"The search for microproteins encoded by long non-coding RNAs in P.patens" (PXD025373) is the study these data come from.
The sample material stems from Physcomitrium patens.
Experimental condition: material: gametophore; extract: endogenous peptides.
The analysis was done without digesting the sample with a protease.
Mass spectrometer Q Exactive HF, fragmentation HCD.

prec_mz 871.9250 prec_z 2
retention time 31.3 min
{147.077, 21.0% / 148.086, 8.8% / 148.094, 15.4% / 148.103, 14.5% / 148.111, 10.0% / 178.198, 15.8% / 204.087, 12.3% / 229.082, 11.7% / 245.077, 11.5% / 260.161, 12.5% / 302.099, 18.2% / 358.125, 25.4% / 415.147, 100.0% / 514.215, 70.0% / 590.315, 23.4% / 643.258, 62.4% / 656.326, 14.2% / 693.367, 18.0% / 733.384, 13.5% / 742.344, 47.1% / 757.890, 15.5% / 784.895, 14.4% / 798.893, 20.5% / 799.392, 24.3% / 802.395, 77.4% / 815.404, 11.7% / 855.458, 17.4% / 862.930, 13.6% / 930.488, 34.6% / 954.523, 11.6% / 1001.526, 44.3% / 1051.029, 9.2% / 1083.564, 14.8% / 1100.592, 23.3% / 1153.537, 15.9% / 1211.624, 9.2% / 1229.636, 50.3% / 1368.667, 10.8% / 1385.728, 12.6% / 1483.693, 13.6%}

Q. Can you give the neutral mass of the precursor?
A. 1741.835 Da, found by subtracting 1.00728 from the m/z and multiplying the difference by 2.

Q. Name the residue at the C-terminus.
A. Glutamine, Q.

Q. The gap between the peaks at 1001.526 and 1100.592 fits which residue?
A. The gap equals 99.066 and corresponds to valine (V), which has a residue mass of 99.068.

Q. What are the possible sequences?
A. [+42.0106]-ADEGVEVAKPDSKDLQ [99%]

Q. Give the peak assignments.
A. {"147.077": "y1", "229.082": "b2", "245.077": "int. DE", "260.161": "y2", "302.099": "int. DEG", "358.125": "b3", "415.147": "b4", "514.215": "b5", "590.315": "y5", "643.258": "b6", "656.326": "int. PDSKDL", "693.367": "y13++", "742.344": "b14++", "757.890": "y14++", "798.893": "b15++", "799.392": "b15++ iso1", "802.395": "y7", "815.404": "y15++", "930.488": "y8", "1001.526": "y9", "1083.564": "y10-NH3", "1100.592": "y10", "1153.537": "b11", "1211.624": "y11-H2O", "1229.636": "y11", "1368.667": "b13", "1385.728": "y13", "1483.693": "b14"}

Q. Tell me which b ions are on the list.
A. b2, b3, b4, b5, b6, b11, b13, b14 and b15.

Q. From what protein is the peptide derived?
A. Nascent polypeptide-associated complex subunit alpha-like UBA domain-containing protein (LOC112292191, A9TLH0), residues 2 to 17.